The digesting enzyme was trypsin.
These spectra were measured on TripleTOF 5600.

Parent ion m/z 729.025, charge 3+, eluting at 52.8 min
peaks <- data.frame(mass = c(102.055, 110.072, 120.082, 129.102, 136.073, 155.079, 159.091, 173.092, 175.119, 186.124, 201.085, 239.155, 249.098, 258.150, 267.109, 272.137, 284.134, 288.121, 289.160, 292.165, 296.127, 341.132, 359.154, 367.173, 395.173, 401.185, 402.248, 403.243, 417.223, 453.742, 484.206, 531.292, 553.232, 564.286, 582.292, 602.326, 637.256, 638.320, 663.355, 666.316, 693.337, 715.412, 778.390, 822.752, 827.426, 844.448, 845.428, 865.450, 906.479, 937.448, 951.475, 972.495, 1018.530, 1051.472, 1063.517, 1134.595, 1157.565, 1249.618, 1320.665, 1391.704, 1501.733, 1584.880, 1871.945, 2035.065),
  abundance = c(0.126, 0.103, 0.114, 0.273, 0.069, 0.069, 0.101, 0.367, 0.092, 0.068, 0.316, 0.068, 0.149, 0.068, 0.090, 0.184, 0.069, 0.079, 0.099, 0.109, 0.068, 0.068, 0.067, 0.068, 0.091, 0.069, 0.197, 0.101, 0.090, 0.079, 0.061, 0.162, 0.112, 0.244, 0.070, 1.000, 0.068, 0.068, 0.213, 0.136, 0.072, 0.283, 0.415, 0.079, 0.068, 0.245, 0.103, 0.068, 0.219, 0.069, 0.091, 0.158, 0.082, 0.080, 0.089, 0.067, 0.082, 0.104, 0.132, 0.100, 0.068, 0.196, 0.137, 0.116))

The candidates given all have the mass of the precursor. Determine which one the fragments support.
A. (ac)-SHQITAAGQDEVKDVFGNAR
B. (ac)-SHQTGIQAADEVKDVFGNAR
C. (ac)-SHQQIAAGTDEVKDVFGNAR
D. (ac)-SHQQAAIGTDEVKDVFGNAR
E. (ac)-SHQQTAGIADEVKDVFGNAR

Choose B, (ac)-SHQTGIQAADEVKDVFGNAR.

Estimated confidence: confident, 99%
Matched peaks:
y7: 778.39
y5: 564.29
y8: 906.48
y6: 663.36
b2-H2O: 249.10
b6: 666.32
y12: 1320.67
a1: 102.06
F immonium: 120.08
b5: 553.23
y11: 1249.62
y16²⁺: 845.43
H immonium: 110.07
y13: 1391.70
y1: 175.12
y18-NH3²⁺: 951.48
b3: 395.17
b2: 267.11
y4: 417.22
b10: 1051.47
y8²⁺: 453.74
y14-H2O: 1501.73
a3: 367.17
a6: 638.32
y10: 1134.60